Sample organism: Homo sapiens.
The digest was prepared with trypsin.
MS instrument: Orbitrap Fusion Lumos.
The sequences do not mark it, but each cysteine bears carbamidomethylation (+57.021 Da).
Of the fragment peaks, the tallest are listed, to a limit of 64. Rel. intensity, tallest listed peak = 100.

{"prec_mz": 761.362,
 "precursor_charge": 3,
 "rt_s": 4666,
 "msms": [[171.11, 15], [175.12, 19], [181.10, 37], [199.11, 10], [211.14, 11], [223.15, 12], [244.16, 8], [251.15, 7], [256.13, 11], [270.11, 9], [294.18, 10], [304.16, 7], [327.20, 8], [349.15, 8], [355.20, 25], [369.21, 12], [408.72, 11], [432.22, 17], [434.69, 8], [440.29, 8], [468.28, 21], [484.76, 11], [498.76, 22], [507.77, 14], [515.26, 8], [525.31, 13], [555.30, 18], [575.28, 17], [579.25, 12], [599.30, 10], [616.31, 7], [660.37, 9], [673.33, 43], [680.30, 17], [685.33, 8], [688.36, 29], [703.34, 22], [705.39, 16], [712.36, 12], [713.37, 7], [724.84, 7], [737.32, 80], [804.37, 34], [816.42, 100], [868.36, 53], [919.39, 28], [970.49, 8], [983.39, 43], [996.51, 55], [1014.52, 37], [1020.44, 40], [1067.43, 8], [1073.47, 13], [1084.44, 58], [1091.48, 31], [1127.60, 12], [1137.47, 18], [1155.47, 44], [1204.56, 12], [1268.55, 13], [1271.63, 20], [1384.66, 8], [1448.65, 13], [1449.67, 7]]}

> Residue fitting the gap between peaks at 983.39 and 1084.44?
That is a gap of 101.05, so it matches threonine (T) (residue mass 101.05).

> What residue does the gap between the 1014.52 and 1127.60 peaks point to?
Observed difference: 113.08. Matching residue: leucine or isoleucine (L/I). Residue mass: 113.08.

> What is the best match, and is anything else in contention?
IPSAVGYQPTLATDMGTM(ox)QER
Match confidence: 98%
Lower-ranked matches: nothing close

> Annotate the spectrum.
175.12 = y1 | 304.16 = y2 | 432.22 = y3 | 579.25 = y4 | 680.30 = y5 | 737.32 = y6 | 868.36 = y7 | 434.69 = y7^2 | 983.39 = y8 | 1084.44 = y9 | 1155.47 = y10 | 1268.55 = y11 | 211.14 = b2 | 369.21 = b4 | 468.28 = b5 | 525.31 = b6 | 688.36 = b7 | 816.42 = b8 | 1014.52 = b10 | 1127.60 = b11 | 515.26 = y4-CH4SO | 673.33 = y6-CH4SO | 804.37 = y7-CH4SO | 919.39 = y8-CH4SO | 1020.44 = y9-CH4SO | 1091.48 = y10-CH4SO | 1137.47 = y10-H2O | 1204.56 = y11-CH4SO | 1448.65 = y13-H2O | 996.51 = b10-H2O | 660.37 = a7 | 171.11 = int AV | 181.10 = int PT-H2O | 199.11 = int PT | 256.13 = int PSA | 349.15 = int GYQ | 355.20 = int PSAV | 575.28 = int PSAVGY | 599.30 = int PTLATD

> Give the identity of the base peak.
The peak at m/z 816.42 is b8: the first 8 residues (IPSAVGYQ), charge 1+.

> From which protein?
ATP synthase F(1) complex subunit beta, mitochondrial (ATP5F1B, P06576), residues 325 to 345.

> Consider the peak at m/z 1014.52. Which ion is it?
The peak at m/z 1014.52 is assigned to b10, which represents the first 10 residues (IPSAVGYQPT), charge 1+.